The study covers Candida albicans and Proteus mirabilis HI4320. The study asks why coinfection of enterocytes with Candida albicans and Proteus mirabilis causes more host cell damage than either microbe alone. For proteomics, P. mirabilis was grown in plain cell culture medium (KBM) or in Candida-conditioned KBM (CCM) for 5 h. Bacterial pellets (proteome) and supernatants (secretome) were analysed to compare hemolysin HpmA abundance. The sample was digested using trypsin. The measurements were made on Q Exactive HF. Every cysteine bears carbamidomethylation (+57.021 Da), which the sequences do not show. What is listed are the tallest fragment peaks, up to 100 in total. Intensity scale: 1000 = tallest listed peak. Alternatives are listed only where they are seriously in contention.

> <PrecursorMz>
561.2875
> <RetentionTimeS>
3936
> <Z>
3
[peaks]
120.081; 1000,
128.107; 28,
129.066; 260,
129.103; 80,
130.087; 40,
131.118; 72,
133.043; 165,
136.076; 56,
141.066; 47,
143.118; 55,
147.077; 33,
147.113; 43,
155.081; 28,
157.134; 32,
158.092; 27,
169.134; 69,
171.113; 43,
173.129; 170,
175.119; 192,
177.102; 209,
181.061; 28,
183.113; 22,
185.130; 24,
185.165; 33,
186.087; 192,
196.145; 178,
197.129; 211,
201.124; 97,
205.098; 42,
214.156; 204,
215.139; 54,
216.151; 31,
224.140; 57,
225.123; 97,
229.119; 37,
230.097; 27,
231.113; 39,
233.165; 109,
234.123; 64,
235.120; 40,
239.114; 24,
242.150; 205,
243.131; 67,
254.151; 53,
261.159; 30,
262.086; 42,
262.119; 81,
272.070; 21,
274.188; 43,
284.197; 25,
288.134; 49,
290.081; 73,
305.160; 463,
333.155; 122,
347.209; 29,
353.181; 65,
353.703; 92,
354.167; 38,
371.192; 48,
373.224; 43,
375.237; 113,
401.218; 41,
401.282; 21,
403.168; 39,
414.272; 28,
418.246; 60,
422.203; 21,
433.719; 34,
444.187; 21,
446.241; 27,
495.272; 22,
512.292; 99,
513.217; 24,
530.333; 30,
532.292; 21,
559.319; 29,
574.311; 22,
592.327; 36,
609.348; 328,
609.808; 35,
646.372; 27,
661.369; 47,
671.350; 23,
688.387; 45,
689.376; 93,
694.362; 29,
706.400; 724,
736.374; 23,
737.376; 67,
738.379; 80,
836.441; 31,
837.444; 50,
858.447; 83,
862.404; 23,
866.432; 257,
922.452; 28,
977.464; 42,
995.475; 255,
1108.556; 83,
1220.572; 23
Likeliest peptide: AGGFIQIECPPHTVR
Probability: 0.99
Molecular formula: C74H116N22O21S; Calculated monoisotopic mass: 1680.8406 Da; Bond coverage: 13 of 14; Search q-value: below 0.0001; Neutral mass: 1680.841 Da
Matched peaks:
175.119,y1 +R
274.188,y2 +V
375.237,y3 +T
512.292,y4 +H
609.348,y5 +P
706.400,y6 +P
353.703,y6++
866.432,y7 +C
433.719,y7++
995.475,y8 +E
1108.556,y9 +I
129.066,b2 +AG
186.087,b3 +G
333.155,b4 +F
446.241,b5 +I
495.272,y4-NH3
592.327,y5-NH3
688.387,y6-H2O
689.376,y6-NH3
977.464,y8-H2O
609.808,y10-H2O++
158.092,a3
305.160,a4
418.246,a5
173.129,internal TV-CO
177.102,internal GF-CO
183.113,internal TV-H2O
201.124,internal TV
205.098,internal GF
214.156,internal IQ-CO
233.165,internal FI-CO
235.120,internal PH
239.114,internal HT
242.150,internal IQ
261.159,internal FI
262.086,internal EC-CO
262.119,internal GGF
272.070,internal EC-H2O
290.081,internal EC
353.181,internal QIE-H2O
371.192,internal QIE
403.168,internal IEC
532.292,internal PPHTV
120.081,imm(F)
133.043,imm(C(cam))